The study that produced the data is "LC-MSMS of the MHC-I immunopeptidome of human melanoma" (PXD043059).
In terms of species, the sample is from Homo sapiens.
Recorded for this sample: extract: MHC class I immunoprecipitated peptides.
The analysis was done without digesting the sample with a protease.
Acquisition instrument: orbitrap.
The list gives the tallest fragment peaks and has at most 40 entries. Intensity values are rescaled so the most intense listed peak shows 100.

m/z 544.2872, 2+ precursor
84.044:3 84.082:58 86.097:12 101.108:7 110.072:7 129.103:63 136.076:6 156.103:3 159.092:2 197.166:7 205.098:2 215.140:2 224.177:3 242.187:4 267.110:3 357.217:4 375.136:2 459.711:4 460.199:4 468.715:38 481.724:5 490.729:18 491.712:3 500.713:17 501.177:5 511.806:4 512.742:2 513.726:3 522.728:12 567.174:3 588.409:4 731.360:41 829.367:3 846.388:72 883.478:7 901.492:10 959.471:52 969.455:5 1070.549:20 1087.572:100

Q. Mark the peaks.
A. 205.098 y1, 731.360 y6, 846.388 y7, 959.471 y8, 242.187 b2, 357.217 b3, 883.478 b8, 829.367 y7-17, 224.177 b2-18, 101.108 a1, 1087.572 precursor, 84.044 imm. Q-17, 84.082 imm. K-17, 86.097 imm. L/I, 159.092 imm. W

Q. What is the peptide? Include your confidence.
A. KLDGGRQQW
Probability correct: 99%

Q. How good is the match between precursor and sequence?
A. m/z (calc) = 544.2858; error = +2.6 ppm.

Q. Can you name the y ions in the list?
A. y1, y6, y7 and y8.

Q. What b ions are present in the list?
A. b2, b3 and b8.